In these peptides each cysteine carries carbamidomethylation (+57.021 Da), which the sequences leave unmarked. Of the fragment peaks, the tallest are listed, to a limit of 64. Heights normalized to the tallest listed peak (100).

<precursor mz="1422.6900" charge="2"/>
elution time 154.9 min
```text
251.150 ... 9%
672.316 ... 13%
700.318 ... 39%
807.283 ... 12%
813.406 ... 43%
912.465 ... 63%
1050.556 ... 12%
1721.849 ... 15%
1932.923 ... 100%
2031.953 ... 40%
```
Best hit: AYWAAHIVPDFPLEAESFPGPNYPR
Match confidence: 60%
Neutral mass: 2843.365 Da
Annotated peaks:
251.15 internal HI
700.32 b6
813.41 b7
912.47 b8
1932.92 y17
2031.95 y18

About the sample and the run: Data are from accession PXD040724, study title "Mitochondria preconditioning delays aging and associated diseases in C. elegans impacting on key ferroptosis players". This one is from Caenorhabditis elegans. Sample details: material: whole worms; extract: tryptic digest of worm lysate. The digest was prepared with trypsin. The mass spectrometer used for acquisition was Q Exactive.